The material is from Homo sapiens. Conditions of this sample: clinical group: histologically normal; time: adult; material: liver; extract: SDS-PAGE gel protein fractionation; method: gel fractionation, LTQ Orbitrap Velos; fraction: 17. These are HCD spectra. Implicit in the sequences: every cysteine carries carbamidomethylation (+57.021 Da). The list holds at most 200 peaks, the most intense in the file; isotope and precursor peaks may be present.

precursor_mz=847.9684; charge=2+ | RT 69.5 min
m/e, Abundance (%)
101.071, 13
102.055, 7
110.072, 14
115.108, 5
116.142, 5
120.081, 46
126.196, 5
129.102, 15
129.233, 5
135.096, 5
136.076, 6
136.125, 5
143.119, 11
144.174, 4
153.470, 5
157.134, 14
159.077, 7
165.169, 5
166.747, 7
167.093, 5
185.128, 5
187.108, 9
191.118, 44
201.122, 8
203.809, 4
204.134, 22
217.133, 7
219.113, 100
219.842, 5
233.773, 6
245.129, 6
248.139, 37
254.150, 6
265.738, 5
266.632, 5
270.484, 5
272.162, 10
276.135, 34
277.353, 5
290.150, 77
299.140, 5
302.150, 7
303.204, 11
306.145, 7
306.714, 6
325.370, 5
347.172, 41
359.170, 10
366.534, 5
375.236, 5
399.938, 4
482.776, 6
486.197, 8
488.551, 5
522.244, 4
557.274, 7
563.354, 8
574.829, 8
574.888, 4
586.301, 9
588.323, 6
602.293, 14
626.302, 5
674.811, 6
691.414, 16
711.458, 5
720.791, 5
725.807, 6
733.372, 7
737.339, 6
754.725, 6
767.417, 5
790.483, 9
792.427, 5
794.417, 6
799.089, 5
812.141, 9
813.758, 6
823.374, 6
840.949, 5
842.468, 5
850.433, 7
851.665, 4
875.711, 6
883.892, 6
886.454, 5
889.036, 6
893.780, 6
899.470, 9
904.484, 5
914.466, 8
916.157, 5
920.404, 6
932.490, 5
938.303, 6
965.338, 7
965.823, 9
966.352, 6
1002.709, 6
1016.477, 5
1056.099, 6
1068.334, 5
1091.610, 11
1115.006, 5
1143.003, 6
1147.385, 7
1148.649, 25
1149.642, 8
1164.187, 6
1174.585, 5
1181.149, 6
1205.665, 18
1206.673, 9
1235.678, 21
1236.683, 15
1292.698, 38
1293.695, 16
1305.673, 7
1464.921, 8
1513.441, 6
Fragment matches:
- 101.07: Q immonium
- 120.08: F immonium
- 187.11: y2-17
- 191.12: a2
- 204.13: y2
- 219.11: b2
- 254.15: internal AIS-18
- 272.16: internal AIS
- 290.15: b3
- 302.15: internal GPF
- 303.20: y3
- 359.17: internal PFN
- 563.35: y5
- 574.83: y10^2+
- 586.30: internal PFNVQ
- 691.41: y6
- 733.37: internal PFNVQF
- 790.48: y7
- 1148.65: y10
- 1149.64: y10 13C
- 1205.67: y11
- 1206.67: y11 13C
- 1292.70: y12
- 1293.70: y12 13C
Potential peptides:
1. AFAISGPFNVQFLVKG [firm]
PTMs: none | Monoisotopic mass: 1693.9192 Da | Bond coverage: 10 of 15 | From protein: Carbamoyl-phosphate synthase [ammonia], mitochondrial (CPS1, P31327) | Position in protein: 1233-1248 | Neutral mass: 1693.922 Da